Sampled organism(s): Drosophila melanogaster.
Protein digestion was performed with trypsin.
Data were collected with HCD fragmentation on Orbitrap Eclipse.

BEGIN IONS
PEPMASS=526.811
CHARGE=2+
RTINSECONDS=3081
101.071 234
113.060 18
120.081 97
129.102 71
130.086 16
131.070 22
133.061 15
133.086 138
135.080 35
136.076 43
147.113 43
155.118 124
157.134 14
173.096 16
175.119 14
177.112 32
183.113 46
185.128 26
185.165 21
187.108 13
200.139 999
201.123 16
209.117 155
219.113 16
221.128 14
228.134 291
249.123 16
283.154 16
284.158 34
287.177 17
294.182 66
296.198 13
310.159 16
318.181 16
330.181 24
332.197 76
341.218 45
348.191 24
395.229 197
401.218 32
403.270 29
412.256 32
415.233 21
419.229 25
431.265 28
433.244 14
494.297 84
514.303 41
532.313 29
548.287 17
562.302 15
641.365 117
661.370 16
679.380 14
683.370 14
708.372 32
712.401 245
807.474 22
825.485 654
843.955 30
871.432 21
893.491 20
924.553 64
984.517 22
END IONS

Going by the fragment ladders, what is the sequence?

The neutral mass of the precursor (m/z 526.811, 2+) is 1051.607 Da.

y ions: C-terminus first, starting mass water plus a proton (19.018):
y1 147.113: +128.095 = K
y2 294.182: +147.069 = F
y3 395.229: +101.047 = T
y4 494.297: +99.068 = V
y5 641.365: +147.068 = F
y6 712.401: +71.036 = A
y7 825.485: +113.084 = L/I
y8 924.553: +99.068 = V
How far from the last y ion to MH+? 128.06 = A with the terminal +57.02

b ions, from the N-terminus, starting at a proton (1.007):
b2 228.134: +227.127 = maybe A + R, or L/I + N, or Q + V; order not shown
b3 341.218: +113.084 = L/I
b4 412.256: +71.038 = A

The peptide assignment is (cam)-AVLAFVTFK, for which the calculated mass is 1051.607 Da. The masses do not tell L from I, so that choice is not read from the ladders.

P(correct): 85%
Assignments: 101.07 (a(1)); 120.08 (Imm-F); 129.10 (y(1)-H2O); 130.09 (y(1)-NH3); 147.11 (y(1)); 157.13 (internal LA-CO); 183.11 (internal VT-H2O); 185.13 (internal LA); 200.14 (a(2)); 201.12 (internal VT); 219.11 (internal AF); 221.13 (internal TF-CO); 228.13 (b(2)); 249.12 (internal TF); 294.18 (y(2)); 318.18 (internal AFV); 332.20 (internal LAF); 341.22 (b(3)); 348.19 (y(6)-NH3++); 395.23 (y(3)); 412.26 (b(4)); 419.23 (internal AFVT); 431.27 (internal VLAF); 494.30 (y(4)); 641.37 (y(5)); 712.40 (y(6)); 807.47 (y(7)-H2O); 825.49 (y(7)); 924.55 (y(8))